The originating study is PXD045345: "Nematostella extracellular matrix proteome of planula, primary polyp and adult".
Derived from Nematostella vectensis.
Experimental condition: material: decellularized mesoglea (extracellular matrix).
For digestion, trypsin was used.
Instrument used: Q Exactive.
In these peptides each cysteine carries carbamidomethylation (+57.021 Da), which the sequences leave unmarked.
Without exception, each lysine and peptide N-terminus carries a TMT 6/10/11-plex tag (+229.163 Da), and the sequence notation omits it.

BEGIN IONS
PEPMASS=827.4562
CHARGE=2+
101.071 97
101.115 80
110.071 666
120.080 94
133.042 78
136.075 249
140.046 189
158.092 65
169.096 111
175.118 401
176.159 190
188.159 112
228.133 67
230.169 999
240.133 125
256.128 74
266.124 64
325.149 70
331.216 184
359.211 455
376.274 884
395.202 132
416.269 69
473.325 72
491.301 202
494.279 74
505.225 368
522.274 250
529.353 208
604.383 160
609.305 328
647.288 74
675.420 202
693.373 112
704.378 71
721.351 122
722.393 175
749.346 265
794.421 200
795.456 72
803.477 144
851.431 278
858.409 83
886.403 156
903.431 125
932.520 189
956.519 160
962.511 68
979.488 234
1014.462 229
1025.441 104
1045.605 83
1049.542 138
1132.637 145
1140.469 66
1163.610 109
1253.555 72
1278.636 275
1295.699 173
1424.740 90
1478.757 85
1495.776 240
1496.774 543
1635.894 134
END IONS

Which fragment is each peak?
{"y1": 376.274, "y2": 491.301, "y3": 604.383, "y4": 675.420, "y5": 803.477, "y6": 932.520, "y7": 1045.605, "y8": 1132.637, "y9": 1295.699, "b1": 359.211, "b2": 522.274, "b3": 609.305, "b4": 722.393, "b5": 851.431, "b6": 979.488, "b8": 1163.610, "b9": 1278.636, "b4-18": 704.378, "a1": 331.216, "a2": 494.279, "immonium Q": 101.071, "immonium Y": 136.075, "tag ion": 230.169}

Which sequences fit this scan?
EYSIEQALDK - 99%

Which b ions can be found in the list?
b1, b2, b3, b4, b5, b6, b8 and b9.

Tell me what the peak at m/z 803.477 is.
The peak at m/z 803.477 comes from y5, that is, the last 5 residues (QALDK), charge 1+.

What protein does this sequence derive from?
Dynein heavy chain 1, axonemal (NEMVEDRAFT_v1g60046, A7S0X9), residues 1072 to 1081.

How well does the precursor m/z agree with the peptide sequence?
The expected m/z is 827.4586, making the error -2.9 ppm.